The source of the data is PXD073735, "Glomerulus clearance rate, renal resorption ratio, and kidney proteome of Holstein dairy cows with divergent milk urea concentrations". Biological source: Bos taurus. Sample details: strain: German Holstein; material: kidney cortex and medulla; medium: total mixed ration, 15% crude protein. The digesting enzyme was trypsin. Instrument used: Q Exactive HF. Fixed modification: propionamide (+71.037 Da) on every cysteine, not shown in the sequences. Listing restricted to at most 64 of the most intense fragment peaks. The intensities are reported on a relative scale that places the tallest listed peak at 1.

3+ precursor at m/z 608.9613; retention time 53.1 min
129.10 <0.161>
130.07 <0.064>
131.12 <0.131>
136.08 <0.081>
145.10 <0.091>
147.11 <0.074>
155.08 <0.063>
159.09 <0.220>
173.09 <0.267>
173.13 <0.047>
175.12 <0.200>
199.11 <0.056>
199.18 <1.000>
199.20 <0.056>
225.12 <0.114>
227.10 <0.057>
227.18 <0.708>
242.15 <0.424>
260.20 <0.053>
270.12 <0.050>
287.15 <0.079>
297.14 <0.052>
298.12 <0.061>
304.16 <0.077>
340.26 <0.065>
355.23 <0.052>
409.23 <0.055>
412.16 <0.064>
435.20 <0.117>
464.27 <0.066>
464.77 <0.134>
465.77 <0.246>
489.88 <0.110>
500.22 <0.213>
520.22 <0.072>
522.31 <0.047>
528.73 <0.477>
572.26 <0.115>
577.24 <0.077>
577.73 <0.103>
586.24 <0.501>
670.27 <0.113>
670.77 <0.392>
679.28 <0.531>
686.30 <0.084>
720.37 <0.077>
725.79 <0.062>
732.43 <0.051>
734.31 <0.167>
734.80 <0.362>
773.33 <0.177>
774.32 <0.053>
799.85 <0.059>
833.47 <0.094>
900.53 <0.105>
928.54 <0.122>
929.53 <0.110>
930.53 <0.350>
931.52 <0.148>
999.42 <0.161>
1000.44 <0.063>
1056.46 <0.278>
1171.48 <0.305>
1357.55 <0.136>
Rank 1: LIIQWN[+0.9840]GPESNHMER, probability 99%
Modifications: deamidation on N6 | Formula: C79H121N23O25S | Monoisotopic mass: 1823.8625 Da | Mass error: -0.2 ppm | Share of listed intensity explained: 66% | Backbone bonds with an ion: 12 of 14 | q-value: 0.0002 | From protein: Villin-1 (VIL1, Q3SZP7) | Measured neutral mass: 1823.862 Da
Annotation:
129.10 <0.161> "?"
130.07 <0.064> "?"
131.12 <0.131> "?"
136.08 <0.081> "?"
145.10 <0.091> "?"
147.11 <0.074> "?"
155.08 <0.063> "int GP"
159.09 <0.220> "imm. W"
173.09 <0.267> "?"
173.13 <0.047> "?"
175.12 <0.200> "y1"
199.11 <0.056> "int PE-CO"
199.18 <1.000> "a2"
199.20 <0.056> "?"
225.12 <0.114> "?"
227.10 <0.057> "int PE"
227.18 <0.708> "b2"
242.15 <0.424> "int IQ"
260.20 <0.053> "?"
270.12 <0.050> "?"
287.15 <0.079> "?"
297.14 <0.052> "?"
298.12 <0.061> "?"
304.16 <0.077> "y2"
340.26 <0.065> "b3"
355.23 <0.052> "int IIQ"
409.23 <0.055> "?"
412.16 <0.064> "?"
435.20 <0.117> "y3"
464.27 <0.066> "?"
464.77 <0.134> "?"
465.77 <0.246> "?"
489.88 <0.110> "?"
500.22 <0.213> "y8 2+"
520.22 <0.072> "y9-NH3 2+"
522.31 <0.047> "?"
528.73 <0.477> "y9 2+"
572.26 <0.115> "y4"
577.24 <0.077> "y10-H2O 2+"
577.73 <0.103> "y10-NH3 2+"
586.24 <0.501> "y10 2+"
670.27 <0.113> "?"
670.77 <0.392> "y11-NH3 2+"
679.28 <0.531> "y11 2+"
686.30 <0.084> "y5"
720.37 <0.077> "?"
725.79 <0.062> "?"
732.43 <0.051> "?"
734.31 <0.167> "y12-H2O 2+"
734.80 <0.362> "y12-NH3 2+"
773.33 <0.177> "y6"
774.32 <0.053> "?"
799.85 <0.059> "y13 2+"
833.47 <0.094> "?"
900.53 <0.105> "?"
928.54 <0.122> "?"
929.53 <0.110> "?"
930.53 <0.350> "?"
931.52 <0.148> "?"
999.42 <0.161> "?"
1000.44 <0.063> "?"
1056.46 <0.278> "y9"
1171.48 <0.305> "y10"
1357.55 <0.136> "y11"